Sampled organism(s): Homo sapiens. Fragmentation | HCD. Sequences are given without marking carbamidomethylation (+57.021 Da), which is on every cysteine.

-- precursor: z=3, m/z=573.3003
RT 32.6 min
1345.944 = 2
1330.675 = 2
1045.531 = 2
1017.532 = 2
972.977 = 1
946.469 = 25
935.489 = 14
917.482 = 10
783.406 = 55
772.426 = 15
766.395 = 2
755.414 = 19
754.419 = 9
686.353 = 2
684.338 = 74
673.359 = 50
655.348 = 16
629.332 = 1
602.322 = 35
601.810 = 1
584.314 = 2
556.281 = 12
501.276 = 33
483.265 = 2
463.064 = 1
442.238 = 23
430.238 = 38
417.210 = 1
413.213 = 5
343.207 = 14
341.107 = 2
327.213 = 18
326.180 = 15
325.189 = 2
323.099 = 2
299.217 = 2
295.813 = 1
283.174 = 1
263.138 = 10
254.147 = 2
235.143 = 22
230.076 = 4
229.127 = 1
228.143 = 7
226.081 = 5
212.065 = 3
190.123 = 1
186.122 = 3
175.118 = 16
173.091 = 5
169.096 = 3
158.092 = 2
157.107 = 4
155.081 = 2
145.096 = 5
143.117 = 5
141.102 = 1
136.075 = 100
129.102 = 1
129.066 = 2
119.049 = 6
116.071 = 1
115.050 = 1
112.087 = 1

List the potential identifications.
RAVDNQVYVATASPAR
Certainty: 99%
Next best: n/a

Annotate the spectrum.
mz,ion
175.118,y1
343.207,y3
430.238,y4
501.276,y5
602.322,y6
673.359,y7
772.426,y8
935.489,y9
228.143,b2
327.213,b3
442.238,b4
556.281,b5
684.338,b6
783.406,b7
946.469,b8
1045.531,b9
157.107,y1-H2O
158.092,y1-NH3
229.127,y2-NH3
326.180,y3-NH3
413.213,y4-NH3
483.265,y5-H2O
584.314,y6-H2O
655.348,y7-H2O
754.419,y8-H2O
917.482,y9-H2O
1017.532,y10-NH3
299.217,a3
755.414,a7
141.102,internal PA-CO
145.096,internal AT-CO
155.081,internal AT-H2O
169.096,internal PA
173.091,internal AT
230.076,internal DN
235.143,internal VY-CO
263.138,internal VY
112.087,immonium R-NH3
136.075,immonium Y

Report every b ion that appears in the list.
b2, b3, b4, b5, b6, b7, b8 and b9.